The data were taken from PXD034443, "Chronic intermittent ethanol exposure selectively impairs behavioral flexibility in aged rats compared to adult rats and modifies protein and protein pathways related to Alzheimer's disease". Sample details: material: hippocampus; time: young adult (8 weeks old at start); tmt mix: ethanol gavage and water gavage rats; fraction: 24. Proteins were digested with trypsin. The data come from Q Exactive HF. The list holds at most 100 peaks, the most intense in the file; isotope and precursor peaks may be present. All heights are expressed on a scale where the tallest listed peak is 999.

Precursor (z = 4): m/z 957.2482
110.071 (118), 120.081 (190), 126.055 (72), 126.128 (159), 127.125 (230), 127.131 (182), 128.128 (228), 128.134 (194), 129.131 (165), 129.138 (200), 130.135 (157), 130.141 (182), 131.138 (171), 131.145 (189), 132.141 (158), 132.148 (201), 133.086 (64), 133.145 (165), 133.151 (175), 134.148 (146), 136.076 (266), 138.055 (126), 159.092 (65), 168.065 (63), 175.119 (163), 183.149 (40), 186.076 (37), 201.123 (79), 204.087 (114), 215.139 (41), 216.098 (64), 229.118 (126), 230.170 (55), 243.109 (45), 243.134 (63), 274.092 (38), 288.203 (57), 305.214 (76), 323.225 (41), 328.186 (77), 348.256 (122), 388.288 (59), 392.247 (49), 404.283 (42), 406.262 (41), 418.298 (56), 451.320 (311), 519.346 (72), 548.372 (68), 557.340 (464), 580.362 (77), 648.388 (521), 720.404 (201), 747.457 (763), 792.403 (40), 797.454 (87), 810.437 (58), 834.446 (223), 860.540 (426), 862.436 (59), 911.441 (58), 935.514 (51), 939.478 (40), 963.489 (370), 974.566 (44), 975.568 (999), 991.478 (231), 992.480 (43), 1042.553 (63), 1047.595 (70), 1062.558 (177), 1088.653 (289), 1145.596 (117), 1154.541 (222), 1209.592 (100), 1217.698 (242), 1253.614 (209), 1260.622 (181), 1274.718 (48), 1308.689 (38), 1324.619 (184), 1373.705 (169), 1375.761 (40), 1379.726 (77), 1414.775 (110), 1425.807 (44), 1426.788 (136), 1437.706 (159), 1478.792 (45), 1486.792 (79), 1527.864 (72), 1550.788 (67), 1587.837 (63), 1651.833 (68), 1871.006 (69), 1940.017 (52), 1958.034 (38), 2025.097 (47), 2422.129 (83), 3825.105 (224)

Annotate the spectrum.
175.12 = y1 | 288.20 = y2 | 557.34 = y5 | 720.40 = y6 | 834.45 = y7 | 963.49 = y8 | 1062.56 = y9 | 1209.59 = y10 | 1324.62 = y11 | 1437.71 = y12 | 1550.79 = y13 | 1651.83 = y14 | 406.26 = b1 | 519.35 = b2 | 648.39 = b3 | 747.46 = b4 | 860.54 = b5 | 975.57 = b6 | 1088.65 = b7 | 1217.70 = b8 | 1274.72 = b9 | 1375.76 = b10 | 1145.60 = y10-CH4SO | 1260.62 = y11-CH4SO | 1373.71 = y12-CH4SO | 1486.79 = y13-CH4SO | 1587.84 = y14-CH4SO | 1414.78 = b11-H2O | 1527.86 = b12-H2O | 1871.01 = b15-H2O | 1958.03 = b16-H2O | 201.12 = int. EV-CO | 215.14 = int. LT | 216.10 = int. TN | 229.12 = int. EV | 243.11 = int. NQ | 243.13 = int. LE | 328.19 = int. VLD | 136.08 = Y immonium | 305.21 = whole tag | 126.13 = reporter | 127.13 = reporter | 127.13 = reporter | 128.13 = reporter | 128.13 = reporter | 129.13 = reporter | 129.14 = reporter | 130.14 = reporter | 130.14 = reporter | 131.14 = reporter | 131.15 = reporter | 132.14 = reporter | 132.15 = reporter | 133.15 = reporter | 133.15 = reporter | 134.15 = reporter

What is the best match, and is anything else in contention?
[+304.2071]-TLEVLDLEGTGLTNQSAQTLLDM[+15.9949]VENYPTALR
Match confidence: 99%

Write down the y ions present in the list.
y1, y2, y5, y6, y7, y8, y9, y10, y11, y12, y13 and y14.

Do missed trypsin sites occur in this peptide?
Zero missed sites.

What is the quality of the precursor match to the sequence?
theoretical_mz=957.2492; error=-1.1 ppm.